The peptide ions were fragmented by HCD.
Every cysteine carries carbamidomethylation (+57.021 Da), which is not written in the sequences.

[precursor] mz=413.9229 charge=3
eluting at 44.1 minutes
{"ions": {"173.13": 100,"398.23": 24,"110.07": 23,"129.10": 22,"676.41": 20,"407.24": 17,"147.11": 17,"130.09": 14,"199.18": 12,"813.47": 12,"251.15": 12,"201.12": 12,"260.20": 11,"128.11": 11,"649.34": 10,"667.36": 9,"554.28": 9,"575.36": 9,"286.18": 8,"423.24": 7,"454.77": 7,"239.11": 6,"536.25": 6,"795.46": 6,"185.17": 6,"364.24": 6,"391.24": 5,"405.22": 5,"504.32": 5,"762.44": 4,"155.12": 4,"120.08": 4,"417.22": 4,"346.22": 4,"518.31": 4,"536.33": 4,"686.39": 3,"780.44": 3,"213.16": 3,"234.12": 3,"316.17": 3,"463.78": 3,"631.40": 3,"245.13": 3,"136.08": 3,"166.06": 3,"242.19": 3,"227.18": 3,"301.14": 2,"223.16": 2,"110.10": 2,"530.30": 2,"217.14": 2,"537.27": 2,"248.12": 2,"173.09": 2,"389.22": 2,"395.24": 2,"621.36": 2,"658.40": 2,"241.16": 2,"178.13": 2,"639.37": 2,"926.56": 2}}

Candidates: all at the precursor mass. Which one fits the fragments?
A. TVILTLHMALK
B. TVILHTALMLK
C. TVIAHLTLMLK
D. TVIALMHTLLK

TVILHTALMLK (B). Matching the b and y ions to the spectrum gives 7 for A, 11 for B, 7 for C and 5 for D.

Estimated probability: 0.99
Identified fragments: y1 at 147.11, y2 at 260.20, y3 at 391.24, y4 at 504.32, y5 at 575.36, y6 at 676.41, y7 at 813.47, y7++ at 407.24, y8 at 926.56, y8++ at 463.78, b2 at 201.12, y1-H2O at 129.10, y1-NH3 at 130.09, y2-H2O at 242.19, y6-H2O at 658.40, y7-H2O at 795.46, y7-H2O++ at 398.23, y8-H2O++ at 454.77, a2 at 173.13, int TA at 173.09, int VI-CO at 185.17, int IL-CO at 199.18, int VI at 213.16, int LM-CO at 217.14, int LH-CO at 223.16, int IL at 227.18, int HT at 239.11, int LM at 245.13, int LH at 251.15, int TAL at 286.18, int ALM at 316.17, int ILH at 364.24, int TALM at 417.22, int LHTA at 423.24, H immonium at 110.07